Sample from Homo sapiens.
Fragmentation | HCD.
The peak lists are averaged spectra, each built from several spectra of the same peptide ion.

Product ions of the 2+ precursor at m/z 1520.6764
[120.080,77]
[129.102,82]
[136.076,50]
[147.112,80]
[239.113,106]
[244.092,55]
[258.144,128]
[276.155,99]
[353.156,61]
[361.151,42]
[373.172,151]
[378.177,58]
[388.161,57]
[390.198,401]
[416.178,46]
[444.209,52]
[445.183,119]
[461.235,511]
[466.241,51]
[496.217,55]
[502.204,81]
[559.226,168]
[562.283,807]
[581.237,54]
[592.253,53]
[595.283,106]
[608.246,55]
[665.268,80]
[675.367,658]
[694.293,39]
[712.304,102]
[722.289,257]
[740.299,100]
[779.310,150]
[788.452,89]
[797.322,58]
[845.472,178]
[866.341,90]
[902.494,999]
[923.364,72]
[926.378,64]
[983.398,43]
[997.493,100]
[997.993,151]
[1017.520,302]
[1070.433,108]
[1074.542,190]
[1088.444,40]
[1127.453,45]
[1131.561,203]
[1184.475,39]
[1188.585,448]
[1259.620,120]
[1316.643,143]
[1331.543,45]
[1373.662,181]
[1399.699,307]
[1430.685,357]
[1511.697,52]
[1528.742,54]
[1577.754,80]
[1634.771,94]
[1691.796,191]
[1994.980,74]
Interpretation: SGGGFGGGYGSGFGGFGGFGGGAGGGDGGILTANEK
ID confidence: 0.99
Other candidates: none in contention
PTMs: none | Elemental formula: C132H186N38O46 | From protein: Keratin, type I cytoskeletal 9 (KRT9, P35527) | Position in protein: 119-154
Ions assigned:
[120.080,77] "F immonium"
[129.102,82] "y1-H2O"
[136.076,50] "Y immonium"
[147.112,80] "y1"
[239.113,106] "n/a"
[244.092,55] "int NE"
[258.144,128] "y2-H2O"
[276.155,99] "y2"
[353.156,61] "n/a"
[361.151,42] "n/a"
[373.172,151] "y3-NH3"
[378.177,58] "n/a"
[388.161,57] "b5-H2O"
[390.198,401] "y3"
[416.178,46] "int TANE"
[444.209,52] "y4-NH3"
[445.183,119] "b6-H2O"
[461.235,511] "y4"
[466.241,51] "n/a"
[496.217,55] "n/a"
[502.204,81] "b7-H2O"
[559.226,168] "b8-H2O"
[562.283,807] "y5"
[581.237,54] "n/a"
[592.253,53] "n/a"
[595.283,106] "n/a"
[608.246,55] "n/a"
[665.268,80] "n/a"
[675.367,658] "y6"
[694.293,39] "n/a"
[712.304,102] "a9"
[722.289,257] "b9-H2O"
[740.299,100] "b9"
[779.310,150] "b10-H2O"
[788.452,89] "y7"
[797.322,58] "b10"
[845.472,178] "y8"
[866.341,90] "b11-H2O"
[902.494,999] "y9"
[923.364,72] "b12-H2O"
[926.378,64] "n/a"
[983.398,43] "n/a"
[997.493,100] "n/a"
[997.993,151] "n/a"
[1017.520,302] "y10"
[1070.433,108] "b13-H2O"
[1074.542,190] "y11"
[1088.444,40] "b13"
[1127.453,45] "b14-H2O"
[1131.561,203] "y12"
[1184.475,39] "b15-H2O"
[1188.585,448] "y13"
[1259.620,120] "y14"
[1316.643,143] "y15"
[1331.543,45] "b16-H2O"
[1373.662,181] "y16"
[1399.699,307] "n/a"
[1430.685,357] "y17"
[1511.697,52] "n/a"
[1528.742,54] "n/a"
[1577.754,80] "y18"
[1634.771,94] "y19"
[1691.796,191] "y20"
[1994.980,74] "n/a"